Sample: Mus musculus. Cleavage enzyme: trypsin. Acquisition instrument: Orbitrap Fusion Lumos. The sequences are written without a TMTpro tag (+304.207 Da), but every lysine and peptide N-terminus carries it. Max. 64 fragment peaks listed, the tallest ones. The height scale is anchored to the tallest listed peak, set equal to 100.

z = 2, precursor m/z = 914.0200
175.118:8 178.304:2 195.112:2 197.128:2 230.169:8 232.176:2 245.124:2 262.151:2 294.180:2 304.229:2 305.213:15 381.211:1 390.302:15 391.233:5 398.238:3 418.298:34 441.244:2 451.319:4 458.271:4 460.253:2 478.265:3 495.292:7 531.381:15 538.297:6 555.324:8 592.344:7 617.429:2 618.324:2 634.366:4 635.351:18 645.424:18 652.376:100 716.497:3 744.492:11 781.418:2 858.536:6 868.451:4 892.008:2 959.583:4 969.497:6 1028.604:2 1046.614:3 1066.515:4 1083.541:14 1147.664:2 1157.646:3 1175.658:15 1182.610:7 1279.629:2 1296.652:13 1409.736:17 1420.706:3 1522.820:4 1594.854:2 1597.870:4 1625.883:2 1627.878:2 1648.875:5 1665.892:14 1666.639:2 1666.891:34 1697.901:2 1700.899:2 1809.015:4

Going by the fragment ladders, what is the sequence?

The precursor sits at m/z 914.0200 with charge 2+, so the neutral mass is 1826.025 Da.

y fragments, read from the C-terminus, starting with one water and one proton (19.018):
y1 175.118: +156.100 = R
y2 262.151: +87.033 = S
y4 458.271: +196.120 = tentatively P + V, order unknown
y5 555.324: +97.053 = P
y6 652.376: +97.052 = P
y7 781.418: +129.042 = E
y8 868.451: +87.033 = S
y9 969.497: +101.046 = T
y10 1083.541: +114.044 = N
y11 1182.610: +99.069 = V
y12 1296.652: +114.042 = N
y13 1409.736: +113.084 = L/I
Last y ion to whole peptide (MH+): 417.30 = L/I with the terminal +304.21

b ladder, read from the N-terminal end, beginning with a proton (1.007):
b1 418.298: +417.291 = L/I with the terminal +304.21
b2 531.381: +113.083 = L/I
b3 645.424: +114.043 = N
b4 744.492: +99.068 = V
b5 858.536: +114.044 = N
b6 959.583: +101.047 = T
b7 1046.614: +87.031 = S
b8 1175.658: +129.044 = E

These steps get as far as LLNVNTSEPP<gap 196.120>SR, leaving the gaps open. Read L as L or I.

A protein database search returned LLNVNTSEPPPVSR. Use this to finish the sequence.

PV accounts for the 196.120 gap (calc. 196.121).
The peptide's calculated mass is 1826.022 Da.

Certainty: very high
Ions assigned: 175.118 = y1; 195.112 = internal PP; 197.128 = internal PV; 245.124 = y2-NH3; 262.151 = y2; 294.180 = internal PPV; 305.213 = cleaved tag; 381.211 = internal PPVS; 390.302 = a1; 391.233 = internal PPPV; 418.298 = b1; 441.244 = y4-NH3; 458.271 = y4; 478.265 = internal PPPVS; 531.381 = b2; 538.297 = y5-NH3; 555.324 = y5; 617.429 = a3; 634.366 = y6-H2O; 635.351 = y6-NH3; 645.424 = b3; 652.376 = y6; 716.497 = a4; 744.492 = b4; 781.418 = y7; 858.536 = b5; 868.451 = y8; 959.583 = b6; 969.497 = y9; 1028.604 = b7-H2O; 1046.614 = b7; 1066.515 = y10-NH3; 1083.541 = y10; 1147.664 = a8; 1157.646 = b8-H2O; 1175.658 = b8; 1182.610 = y11; 1279.629 = y12-NH3; 1296.652 = y12; 1409.736 = y13